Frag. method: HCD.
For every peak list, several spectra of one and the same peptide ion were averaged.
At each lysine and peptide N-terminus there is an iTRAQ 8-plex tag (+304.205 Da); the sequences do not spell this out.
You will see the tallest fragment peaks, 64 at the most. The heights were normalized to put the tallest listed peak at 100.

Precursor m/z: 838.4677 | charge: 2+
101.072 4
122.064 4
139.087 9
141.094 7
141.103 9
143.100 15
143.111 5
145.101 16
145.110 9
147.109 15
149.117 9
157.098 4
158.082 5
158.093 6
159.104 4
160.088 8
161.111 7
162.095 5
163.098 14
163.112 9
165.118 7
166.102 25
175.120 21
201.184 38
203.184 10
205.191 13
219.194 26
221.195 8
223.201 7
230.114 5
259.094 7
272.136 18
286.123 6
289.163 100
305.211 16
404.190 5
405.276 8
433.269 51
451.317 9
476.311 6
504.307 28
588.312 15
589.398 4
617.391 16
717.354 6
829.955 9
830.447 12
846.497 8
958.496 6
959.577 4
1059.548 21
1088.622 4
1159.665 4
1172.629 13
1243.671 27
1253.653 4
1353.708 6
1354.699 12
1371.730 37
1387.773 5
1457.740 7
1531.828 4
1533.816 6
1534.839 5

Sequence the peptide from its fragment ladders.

The uncharged mass of the precursor at m/z 838.4677 (2+) is 1674.921 Da.

y ions: C-terminus first, starting mass water plus a proton (19.018):
y1 175.120: +156.102 = R
y2 289.163: +114.043 = N
y3 404.190: +115.027 = D
y5 588.312: +184.122 = a gap consistent with A + L/I
y6 717.354: +129.042 = E
y7 830.447: +113.093 = L/I
y8 958.496: +128.049 = Q
y9 1059.548: +101.052 = T
y10 1172.629: +113.081 = L/I
y11 1243.671: +71.042 = A
Subtracting the last y ion from MH+: 432.26 = Q with the terminal +304.21

b fragments, read from the N-terminus, starting with one proton (1.007):
b1 433.269: +432.262 = Q with the terminal +304.21
b2 504.307: +71.038 = A
b3 617.391: +113.084 = L/I
b5 846.497: +229.106 = a gap consistent with Q + T
b6 959.577: +113.080 = L/I
b7 1088.622: +129.045 = E
b8 1159.665: +71.043 = A
b10 1387.773: +228.108 = a gap consistent with D + L/I, or E + V, or M + P
MH+ minus water minus the last b ion: 270.14 = a gap consistent with N + R

Given the precursor mass, the b ion at 1159.665 and the y ion at 404.190 break bonds that are 113.08 apart: L/I

The peptide that matches is QAITQLEALDNR, with a calculated mass of 1674.921 Da. The ladders do not distinguish L from I.

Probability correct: 99%
Labelled peaks: 101.072 (Q immonium), 158.093 (y(1)-NH3+), 175.120 (y(1)+), 230.114 (int(TQ)), 272.136 (y(2)-NH3+), 289.163 (y(2)+), 305.211 (tag ion), 404.190 (y(3)+), 405.276 (a(1)+), 433.269 (b(1)+), 476.311 (a(2)+), 504.307 (b(2)+), 588.312 (y(5)+), 589.398 (a(3)+), 617.391 (b(3)+), 717.354 (y(6)+), 829.955 (prec-NH3++), 830.447 (y(7)+), 846.497 (b(5)+), 958.496 (y(8)+), 959.577 (b(6)+), 1059.548 (y(9)+), 1088.622 (b(7)+), 1159.665 (b(8)+), 1172.629 (y(10)+), 1243.671 (y(11)+), 1387.773 (b(10)+)